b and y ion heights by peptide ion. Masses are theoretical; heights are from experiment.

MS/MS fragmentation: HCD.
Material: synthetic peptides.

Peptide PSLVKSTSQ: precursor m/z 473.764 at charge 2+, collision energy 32
147.076 48 y1
185.092 61 b2
234.108 26 y2
298.176 34 b3
397.245 21 b4
422.188 10 y4
550.283 83 y5
649.352 63 y6
762.436 49 y7
849.468 100 y8

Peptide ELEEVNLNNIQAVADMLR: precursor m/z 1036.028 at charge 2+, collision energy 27
175.119 25 y1
243.134 18 b2
288.203 15 y2
372.177 23 b3
419.243 21 y3
501.219 44 b4
534.270 37 y4
600.288 26 b5
605.308 82 y5
704.376 38 y6
714.330 16 b6
775.413 68 y7
827.415 23 b7
903.472 83 y8
971.507 26 y17^2+
1016.556 31 y9
1130.599 40 y10
1168.584 9 b10
1244.642 91 y11
1357.726 32 y12
1367.680 8 b12
1471.769 100 y13
1570.837 24 y14

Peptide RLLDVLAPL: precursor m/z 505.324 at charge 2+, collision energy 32
132.102 2 y1
229.155 100 y2
300.192 4 y3
498.303 13 b4
597.372 14 b5
710.456 23 b6
781.493 74 b7